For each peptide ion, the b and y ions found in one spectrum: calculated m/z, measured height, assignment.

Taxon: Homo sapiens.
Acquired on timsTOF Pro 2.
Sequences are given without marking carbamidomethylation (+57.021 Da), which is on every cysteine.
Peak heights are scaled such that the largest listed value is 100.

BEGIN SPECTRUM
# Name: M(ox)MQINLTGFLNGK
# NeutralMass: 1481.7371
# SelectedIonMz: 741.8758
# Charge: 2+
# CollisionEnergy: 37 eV
m/e  relative abundance  Annotation
963.526  100  y9
736.399  88  y7
578.330  86  y5
318.177  84  y3
431.261  78  y4
520.226  76  b4
635.351  74  y6
848.400  72  b7
1204.668  65  y11
634.269  64  b5
747.353  64  b6
849.483  60  y8
1076.610  49  y10
END SPECTRUM

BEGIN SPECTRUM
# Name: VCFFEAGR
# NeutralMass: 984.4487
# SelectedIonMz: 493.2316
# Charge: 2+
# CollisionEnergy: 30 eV
m/e  relative abundance  Annotation
432.220  100  y4
579.289  61  y5
303.178  58  y3
260.106  51  b2
726.357  43  y6
886.388  26  y7
END SPECTRUM

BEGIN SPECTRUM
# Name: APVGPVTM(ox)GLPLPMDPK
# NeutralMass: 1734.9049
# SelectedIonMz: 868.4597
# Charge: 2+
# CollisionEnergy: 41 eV
m/e  relative abundance  Annotation
244.166  100  y2
797.423  67  y7
1215.611  51  y11
587.286  48  y5
1149.634  46  b12
967.528  38  y9
1411.732  28  y13
359.193  26  y3
END SPECTRUM

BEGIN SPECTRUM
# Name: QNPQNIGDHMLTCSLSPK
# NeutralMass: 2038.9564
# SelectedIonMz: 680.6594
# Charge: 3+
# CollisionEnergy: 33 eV
m/e  relative abundance  Annotation
243.109  100  b2
899.435  93  y16++
673.316  62  y12++
675.317  47  b12++
729.858  44  y13++
244.166  39  y2
331.198  35  y3
468.220  34  b4
691.344  31  y6
786.879  29  y14++
850.908  28  y15++
792.392  28  y7
453.242  26  y8++
867.396  26  b8
905.476  24  y8
531.314  20  y5
1173.575  19  y10
1036.517  19  y9
340.162  18  b3
695.347  9  b6
898.906  7  b16++
END SPECTRUM

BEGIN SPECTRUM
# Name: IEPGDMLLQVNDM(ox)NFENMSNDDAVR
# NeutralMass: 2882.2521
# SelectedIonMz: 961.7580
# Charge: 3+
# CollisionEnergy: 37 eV
m/e  relative abundance  Annotation
460.251  100  y4
1007.915  93  y17++
776.353  90  y7
511.222  75  y9++
1021.437  68  y9
643.276  60  b6
943.886  60  y16++
1096.571  59  b10
756.360  59  b7
1120.999  58  y19++
894.352  57  y15++
997.502  55  b9
706.299  55  y12++
869.444  49  b8
1064.457  49  y18++
1150.479  43  y10
1297.548  31  y11
397.208  31  b4
907.394  21  y8
END SPECTRUM

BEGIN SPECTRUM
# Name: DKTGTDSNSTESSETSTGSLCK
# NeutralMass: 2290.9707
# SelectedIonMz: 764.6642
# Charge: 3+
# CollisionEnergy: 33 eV
m/e  relative abundance  Annotation
244.129  100  b2
507.260  87  y4
578.761  80  y11++
564.281  72  y5
665.329  70  y6
307.143  69  y2
720.292  62  b14++
906.380  56  b9
752.361  51  y7
819.348  51  b8
705.305  36  b7
END SPECTRUM

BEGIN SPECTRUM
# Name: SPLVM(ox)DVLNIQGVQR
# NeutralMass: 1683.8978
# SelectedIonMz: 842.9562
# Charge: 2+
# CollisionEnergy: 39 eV
m/e  relative abundance  Annotation
459.267  100  y4
397.245  89  b4
298.176  74  b3
871.459  58  b8
1026.605  57  y9
814.453  56  y7
402.246  55  y3
700.410  55  y6
659.307  52  b6
1141.632  49  y10
587.326  47  y5
927.537  46  y8
758.375  40  b7
END SPECTRUM

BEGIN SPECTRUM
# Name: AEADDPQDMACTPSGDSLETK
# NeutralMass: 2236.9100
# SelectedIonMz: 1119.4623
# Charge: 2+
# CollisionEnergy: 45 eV
m/e  relative abundance  Annotation
727.289  100  b7
387.151  97  b4
1034.500  95  y10
933.452  88  y9
502.178  81  b5
577.319  71  y5
377.203  54  y3
1265.568  53  y12
973.357  46  b9
842.316  44  b8
1204.425  42  b11
1194.531  35  y11
1305.472  26  b12
1396.608  25  y13
END SPECTRUM